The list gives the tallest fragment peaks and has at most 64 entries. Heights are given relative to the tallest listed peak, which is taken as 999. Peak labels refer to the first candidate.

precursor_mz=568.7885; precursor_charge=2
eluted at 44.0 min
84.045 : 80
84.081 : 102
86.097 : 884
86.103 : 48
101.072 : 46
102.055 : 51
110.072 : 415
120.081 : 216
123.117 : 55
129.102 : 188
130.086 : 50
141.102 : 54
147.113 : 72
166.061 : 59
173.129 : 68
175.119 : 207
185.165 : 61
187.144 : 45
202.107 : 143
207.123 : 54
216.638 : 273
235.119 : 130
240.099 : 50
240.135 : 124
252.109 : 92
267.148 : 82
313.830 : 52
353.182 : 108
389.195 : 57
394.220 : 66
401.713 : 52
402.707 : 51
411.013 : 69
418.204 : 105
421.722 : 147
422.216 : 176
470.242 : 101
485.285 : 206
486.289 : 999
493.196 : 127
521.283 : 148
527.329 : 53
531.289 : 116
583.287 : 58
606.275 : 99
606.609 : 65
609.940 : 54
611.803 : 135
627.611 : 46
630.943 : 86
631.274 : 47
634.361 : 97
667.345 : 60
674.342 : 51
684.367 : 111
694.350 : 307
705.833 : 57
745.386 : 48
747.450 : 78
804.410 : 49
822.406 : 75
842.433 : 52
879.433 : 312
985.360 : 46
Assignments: 84.05 Q-17 immonium, 86.10 L/I immonium, 101.07 Q immonium, 175.12 y1, 240.14 b3-18, 402.71 y6-18^2+, 418.20 y3, 531.29 y4, 694.35 y5, 804.41 y6-18, 822.41 y6, 879.43 y7
Sequence: GSIGQYIQDR, 99%
Modified residues: none
Calculated mass: 1135.5622 Da
Mass error: +0.2 ppm
Intensity explained: 29%
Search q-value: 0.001
Protein: Ubiquitin carboxyl-terminal hydrolase CYLD (Cyld, Q80TQ2)
Location: 44-53
Order not fixed by the main ion series: G1-I3, Q8-D9

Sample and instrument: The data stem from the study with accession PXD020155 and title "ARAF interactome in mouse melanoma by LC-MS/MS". The specimen is from Mus musculus. Sample details: strain: NRAS-mutated mouse melanoma cells; material: cultured melanoma cells; medium: HAM F-12 with 10% fetal bovine serum; extract: anti-ARAF immunoprecipitation, on-bead tryptic digest. Proteins were subjected to digestion with trypsin. These are HCD spectra acquired on Q Exactive HF-X.